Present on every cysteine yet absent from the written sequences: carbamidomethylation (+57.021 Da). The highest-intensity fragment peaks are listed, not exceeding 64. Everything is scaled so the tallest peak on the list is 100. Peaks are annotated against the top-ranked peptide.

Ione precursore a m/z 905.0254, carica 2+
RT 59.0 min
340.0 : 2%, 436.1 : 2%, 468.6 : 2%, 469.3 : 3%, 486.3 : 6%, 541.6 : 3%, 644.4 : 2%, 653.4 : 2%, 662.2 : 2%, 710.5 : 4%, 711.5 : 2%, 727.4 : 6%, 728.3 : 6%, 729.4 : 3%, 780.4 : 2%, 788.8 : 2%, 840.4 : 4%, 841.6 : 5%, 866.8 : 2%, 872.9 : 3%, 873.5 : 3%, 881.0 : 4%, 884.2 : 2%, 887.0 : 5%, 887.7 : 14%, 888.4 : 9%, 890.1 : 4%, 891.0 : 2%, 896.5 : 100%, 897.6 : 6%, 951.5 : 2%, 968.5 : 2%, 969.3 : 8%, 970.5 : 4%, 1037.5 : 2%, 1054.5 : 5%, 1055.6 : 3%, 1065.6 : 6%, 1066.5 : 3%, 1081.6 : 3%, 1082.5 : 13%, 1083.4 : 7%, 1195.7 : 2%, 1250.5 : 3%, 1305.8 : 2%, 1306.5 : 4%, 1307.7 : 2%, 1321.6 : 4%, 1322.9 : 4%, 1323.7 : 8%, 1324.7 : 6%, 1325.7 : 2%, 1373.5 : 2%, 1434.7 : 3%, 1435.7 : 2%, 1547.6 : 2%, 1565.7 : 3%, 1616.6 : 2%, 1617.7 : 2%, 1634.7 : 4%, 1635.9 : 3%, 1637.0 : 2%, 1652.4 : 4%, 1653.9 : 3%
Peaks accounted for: 727.4 y7, 840.4 y8, 968.5 y9, 1081.6 y10, 1195.7 y11, 1323.7 y12, 1565.7 y14, 486.3 b4, 841.6 b7, 969.3 b8, 1082.5 b9, 1250.5 b11, 1321.6 b12, 1305.8 y12-18, 469.3 b4-17, 1065.6 b9-17, 1617.7 b15-17, 1054.5 a9, 970.5 b8 13C, 1066.5 b9-17 13C, 1083.4 b9 13C, 1324.7 y12 13C
Best candidate: RSLEQNIQLPAALLSR (prob. 99%)
Mods: none; Chemical formula: C78H137N25O24; Precursor mass error: +5.2 ppm; Protein: DNA replication licensing factor MCM7 (MCM7, P33993); Protein positions: 499-514; Protein's organism: Homo sapiens; Neutral mass: 1808.036 Da; Order taken from the database: R1-S2, L3-E4, P10-A11, L13-R16

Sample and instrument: The origin of the sample is Homo sapiens. enzyme=trypsin. Instrument | LTQ Orbitrap Velos. Fragments were measured at unit resolution, so match them within 0.5 m/z.